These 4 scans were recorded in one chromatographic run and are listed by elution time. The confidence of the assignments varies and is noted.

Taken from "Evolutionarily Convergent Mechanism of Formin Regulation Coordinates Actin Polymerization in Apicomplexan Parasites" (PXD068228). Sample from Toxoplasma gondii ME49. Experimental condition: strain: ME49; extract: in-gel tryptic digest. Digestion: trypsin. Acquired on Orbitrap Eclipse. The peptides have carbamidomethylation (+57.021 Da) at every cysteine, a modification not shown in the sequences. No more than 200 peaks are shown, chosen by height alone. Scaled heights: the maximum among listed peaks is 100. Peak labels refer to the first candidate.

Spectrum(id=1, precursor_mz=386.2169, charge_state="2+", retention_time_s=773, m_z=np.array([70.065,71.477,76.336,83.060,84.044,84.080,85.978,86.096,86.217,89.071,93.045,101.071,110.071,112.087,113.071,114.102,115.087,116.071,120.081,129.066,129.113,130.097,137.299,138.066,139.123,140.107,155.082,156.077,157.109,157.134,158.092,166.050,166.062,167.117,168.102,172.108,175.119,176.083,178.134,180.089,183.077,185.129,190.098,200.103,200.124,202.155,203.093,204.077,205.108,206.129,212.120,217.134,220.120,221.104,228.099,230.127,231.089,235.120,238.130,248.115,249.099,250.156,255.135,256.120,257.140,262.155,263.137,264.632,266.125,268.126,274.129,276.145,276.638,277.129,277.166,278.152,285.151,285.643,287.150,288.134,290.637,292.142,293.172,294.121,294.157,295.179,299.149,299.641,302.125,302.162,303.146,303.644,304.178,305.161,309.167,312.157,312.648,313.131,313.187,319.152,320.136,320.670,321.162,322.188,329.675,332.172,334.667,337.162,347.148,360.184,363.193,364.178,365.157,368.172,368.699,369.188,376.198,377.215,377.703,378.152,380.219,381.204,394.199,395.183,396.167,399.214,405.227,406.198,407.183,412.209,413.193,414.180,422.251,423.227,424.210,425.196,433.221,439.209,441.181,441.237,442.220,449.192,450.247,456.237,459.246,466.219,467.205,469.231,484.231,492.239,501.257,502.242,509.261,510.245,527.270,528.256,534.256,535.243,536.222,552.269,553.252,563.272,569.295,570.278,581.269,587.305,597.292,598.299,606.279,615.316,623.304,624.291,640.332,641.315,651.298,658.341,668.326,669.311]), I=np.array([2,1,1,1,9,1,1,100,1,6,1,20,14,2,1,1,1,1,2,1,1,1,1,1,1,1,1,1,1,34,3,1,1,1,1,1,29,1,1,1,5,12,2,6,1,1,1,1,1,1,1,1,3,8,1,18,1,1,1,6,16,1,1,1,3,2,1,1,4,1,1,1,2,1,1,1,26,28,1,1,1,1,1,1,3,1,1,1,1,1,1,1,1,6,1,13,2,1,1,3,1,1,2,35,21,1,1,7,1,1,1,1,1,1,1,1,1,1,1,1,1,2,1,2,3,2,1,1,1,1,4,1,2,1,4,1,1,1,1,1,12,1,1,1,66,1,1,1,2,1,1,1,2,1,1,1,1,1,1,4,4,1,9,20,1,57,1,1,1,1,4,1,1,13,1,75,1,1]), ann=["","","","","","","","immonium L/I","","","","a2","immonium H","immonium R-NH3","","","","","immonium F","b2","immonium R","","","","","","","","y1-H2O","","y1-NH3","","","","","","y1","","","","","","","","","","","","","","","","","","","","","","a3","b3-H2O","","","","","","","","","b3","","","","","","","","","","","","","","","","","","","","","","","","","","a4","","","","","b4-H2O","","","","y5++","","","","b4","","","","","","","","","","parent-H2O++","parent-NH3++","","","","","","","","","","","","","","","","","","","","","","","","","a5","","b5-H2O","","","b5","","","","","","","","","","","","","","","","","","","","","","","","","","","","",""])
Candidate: GAHAFLR
How sure: tentative
Neutral mass: 770.419 Da

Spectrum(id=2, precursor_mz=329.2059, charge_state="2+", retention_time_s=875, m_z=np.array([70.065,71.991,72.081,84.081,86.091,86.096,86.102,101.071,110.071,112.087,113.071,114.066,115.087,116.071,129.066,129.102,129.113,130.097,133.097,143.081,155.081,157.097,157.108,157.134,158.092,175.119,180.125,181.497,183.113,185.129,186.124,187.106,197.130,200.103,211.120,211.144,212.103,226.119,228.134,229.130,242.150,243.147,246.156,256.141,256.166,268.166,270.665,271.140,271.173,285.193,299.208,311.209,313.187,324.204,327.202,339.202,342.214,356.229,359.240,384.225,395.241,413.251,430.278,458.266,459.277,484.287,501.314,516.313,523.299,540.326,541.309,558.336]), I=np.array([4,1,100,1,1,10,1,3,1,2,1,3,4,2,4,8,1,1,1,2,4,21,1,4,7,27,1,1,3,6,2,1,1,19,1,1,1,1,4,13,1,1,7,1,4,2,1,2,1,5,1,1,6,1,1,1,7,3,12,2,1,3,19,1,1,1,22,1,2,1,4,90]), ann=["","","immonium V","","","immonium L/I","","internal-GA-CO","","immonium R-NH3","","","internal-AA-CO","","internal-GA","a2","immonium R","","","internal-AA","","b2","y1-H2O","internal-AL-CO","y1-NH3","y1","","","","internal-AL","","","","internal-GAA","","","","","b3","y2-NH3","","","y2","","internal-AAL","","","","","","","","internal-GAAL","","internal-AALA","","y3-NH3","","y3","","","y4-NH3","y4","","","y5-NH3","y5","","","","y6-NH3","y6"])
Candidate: VGAALAR
How sure: good
Precursor error: +0.4 ppm
Matched intensity: 88%
Bonds covered: 6 of 6
Protein's organism: Toxoplasma gondii
Neutral mass: 656.397 Da

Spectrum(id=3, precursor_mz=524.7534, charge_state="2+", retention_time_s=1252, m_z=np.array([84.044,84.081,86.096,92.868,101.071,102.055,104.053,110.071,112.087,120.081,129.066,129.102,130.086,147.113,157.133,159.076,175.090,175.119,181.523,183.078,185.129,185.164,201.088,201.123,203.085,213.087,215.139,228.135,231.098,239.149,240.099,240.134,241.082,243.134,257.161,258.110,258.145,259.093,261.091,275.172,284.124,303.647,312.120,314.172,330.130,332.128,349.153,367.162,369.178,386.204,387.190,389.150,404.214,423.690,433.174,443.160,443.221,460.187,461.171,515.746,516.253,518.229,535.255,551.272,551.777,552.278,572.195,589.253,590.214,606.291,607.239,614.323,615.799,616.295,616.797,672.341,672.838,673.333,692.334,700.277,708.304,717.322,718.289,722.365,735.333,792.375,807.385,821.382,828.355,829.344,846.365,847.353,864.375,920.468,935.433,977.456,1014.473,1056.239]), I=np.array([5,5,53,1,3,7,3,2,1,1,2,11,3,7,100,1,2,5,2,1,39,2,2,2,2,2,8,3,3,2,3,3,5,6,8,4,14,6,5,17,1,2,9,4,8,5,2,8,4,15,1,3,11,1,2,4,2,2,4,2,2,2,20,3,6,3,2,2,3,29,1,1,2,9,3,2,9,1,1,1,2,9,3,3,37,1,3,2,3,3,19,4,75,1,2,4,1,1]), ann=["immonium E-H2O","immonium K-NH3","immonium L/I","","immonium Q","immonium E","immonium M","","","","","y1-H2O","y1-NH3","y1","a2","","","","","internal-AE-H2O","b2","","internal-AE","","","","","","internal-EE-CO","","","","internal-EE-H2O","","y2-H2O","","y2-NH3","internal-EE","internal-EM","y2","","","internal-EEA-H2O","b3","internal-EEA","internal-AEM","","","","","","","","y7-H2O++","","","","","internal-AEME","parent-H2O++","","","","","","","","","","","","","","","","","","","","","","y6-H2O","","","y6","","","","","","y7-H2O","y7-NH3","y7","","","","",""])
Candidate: LAEMEEAQK
How sure: speculative
Other contenders: LAEEMEAQK, speculative; LAEMEAEQK, speculative
The order of two neighbouring residues is in doubt.
Neutral mass: 1047.492 Da

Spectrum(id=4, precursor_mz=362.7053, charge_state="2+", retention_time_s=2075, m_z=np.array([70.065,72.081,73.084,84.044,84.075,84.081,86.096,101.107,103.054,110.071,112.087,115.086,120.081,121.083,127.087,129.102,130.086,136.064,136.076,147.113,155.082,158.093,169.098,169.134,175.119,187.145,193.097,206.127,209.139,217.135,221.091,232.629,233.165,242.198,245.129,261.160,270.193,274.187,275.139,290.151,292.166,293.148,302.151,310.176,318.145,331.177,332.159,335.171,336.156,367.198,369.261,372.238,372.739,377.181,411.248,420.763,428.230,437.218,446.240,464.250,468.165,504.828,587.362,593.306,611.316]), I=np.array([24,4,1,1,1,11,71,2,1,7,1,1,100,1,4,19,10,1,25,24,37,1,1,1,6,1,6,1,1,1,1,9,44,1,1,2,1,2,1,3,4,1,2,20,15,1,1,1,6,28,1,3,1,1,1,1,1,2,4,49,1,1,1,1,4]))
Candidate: unknown
Neutral mass: 723.396 Da